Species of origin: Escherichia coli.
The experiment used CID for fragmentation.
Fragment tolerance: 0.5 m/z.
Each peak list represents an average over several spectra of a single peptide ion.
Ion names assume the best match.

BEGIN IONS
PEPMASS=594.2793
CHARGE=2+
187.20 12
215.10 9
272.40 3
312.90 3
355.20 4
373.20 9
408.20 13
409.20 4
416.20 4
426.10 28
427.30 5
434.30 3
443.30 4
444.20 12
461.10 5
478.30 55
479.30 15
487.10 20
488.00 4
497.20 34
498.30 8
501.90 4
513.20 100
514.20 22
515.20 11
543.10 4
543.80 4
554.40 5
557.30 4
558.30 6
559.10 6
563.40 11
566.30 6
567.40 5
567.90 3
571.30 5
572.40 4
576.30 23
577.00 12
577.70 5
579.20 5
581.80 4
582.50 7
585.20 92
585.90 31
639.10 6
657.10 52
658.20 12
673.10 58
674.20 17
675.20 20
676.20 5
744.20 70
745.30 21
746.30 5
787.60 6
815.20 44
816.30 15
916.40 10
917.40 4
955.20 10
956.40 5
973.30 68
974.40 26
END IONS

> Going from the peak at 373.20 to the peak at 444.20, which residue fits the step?
A difference of 71.00 is observed; it matches alanine (A), residue mass 71.04.

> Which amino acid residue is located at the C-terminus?
H, that is, histidine.

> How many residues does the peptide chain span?
11 residues long.

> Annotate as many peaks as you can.
187.20  a2
215.10  b2
355.20  b4-18
373.20  b4
408.20  y7^2+
426.10  b5-18
427.30  b5-18 13C
444.20  b5
487.10  y9^2+ or a6
497.20  b6-18
498.30  b6-18 13C
513.20  y4
514.20  y4 13C
543.80  y10^2+
585.20  prec-18^2+
673.10  y5
674.20  y5 13C
675.20  b7
676.20  b7 13C
744.20  y6
745.30  y6 13C
815.20  y7
816.30  y7 13C
916.40  y8
917.40  y8 13C
973.30  y9
974.40  y9 13C

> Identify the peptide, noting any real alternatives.
TLGTAAC[Carbamidomethyl]PPYH
Chance of being right: 0.99